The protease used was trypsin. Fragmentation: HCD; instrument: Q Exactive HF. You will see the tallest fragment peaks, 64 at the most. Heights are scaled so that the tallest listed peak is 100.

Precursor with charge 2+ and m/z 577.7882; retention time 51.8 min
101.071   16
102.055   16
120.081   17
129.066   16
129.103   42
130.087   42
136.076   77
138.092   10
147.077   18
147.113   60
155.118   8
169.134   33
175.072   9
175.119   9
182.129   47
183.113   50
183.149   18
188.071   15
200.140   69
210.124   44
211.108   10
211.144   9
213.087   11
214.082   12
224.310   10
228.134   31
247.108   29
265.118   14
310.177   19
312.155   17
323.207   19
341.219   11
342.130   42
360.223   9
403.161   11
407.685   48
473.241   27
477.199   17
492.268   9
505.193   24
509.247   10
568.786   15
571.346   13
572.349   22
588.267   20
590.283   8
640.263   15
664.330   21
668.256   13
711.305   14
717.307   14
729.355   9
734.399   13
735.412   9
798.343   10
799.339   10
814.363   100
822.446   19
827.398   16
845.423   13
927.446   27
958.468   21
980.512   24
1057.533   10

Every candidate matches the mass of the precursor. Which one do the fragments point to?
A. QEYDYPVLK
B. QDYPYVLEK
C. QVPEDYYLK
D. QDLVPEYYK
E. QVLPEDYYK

E fits best.

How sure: high, 99%
Marked peaks: 147.113 -> y_1, 310.177 -> y_2, 473.241 -> y_3, 588.267 -> y_4, 717.307 -> y_5, 814.363 -> y_6, 407.685 -> y_6 2+, 927.446 -> y_7, 228.134 -> b_2, 341.219 -> b_3, 129.103 -> y_1-H2O, 130.087 -> y_1-NH3, 210.124 -> b_2-H2O, 211.108 -> b_2-NH3, 323.207 -> b_3-H2O, 664.330 -> b_6-H2O, 827.398 -> b_7-H2O, 101.071 -> a_1, 200.140 -> a_2, 568.786 -> p-H2O 2+, 183.149 -> int. LP-CO, 211.144 -> int. LP, 342.130 -> int. PED, 505.193 -> int. PEDY, 668.256 -> int. PEDYY, 102.055 -> immonium E, 136.076 -> immonium Y